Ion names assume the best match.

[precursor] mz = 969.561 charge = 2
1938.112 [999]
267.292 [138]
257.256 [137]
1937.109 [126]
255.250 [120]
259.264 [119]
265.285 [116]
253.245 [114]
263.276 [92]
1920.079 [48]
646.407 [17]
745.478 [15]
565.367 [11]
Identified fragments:
565.367 → y2 +NK(+304.21)
646.407 → b3 +(+304.21)-ELV
745.478 → b4 +V
1938.112 → precursor
Call: (+304.21)-ELVVNGADTAVNK(+304.21)
Probability correct: 90%
Molecular formula: C72[13C]14H146N18[15N]4O27; Intensity explained: 51%; Bond coverage: 3 of 12; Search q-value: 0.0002; Stretches of unproven order: E1-V3, N5-V11, N12-K13

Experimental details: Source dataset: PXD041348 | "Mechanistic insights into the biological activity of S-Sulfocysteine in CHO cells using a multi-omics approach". The sample derives from Cricetulus griseus. Recorded for this sample: run type: fraction series; strain: CHO-K1 GS; material: cells; extract: tryptic peptides, high pH reversed-phase fraction; fraction: fraction 2. Proteins were digested with trypsin. Instrument = timsTOF Pro.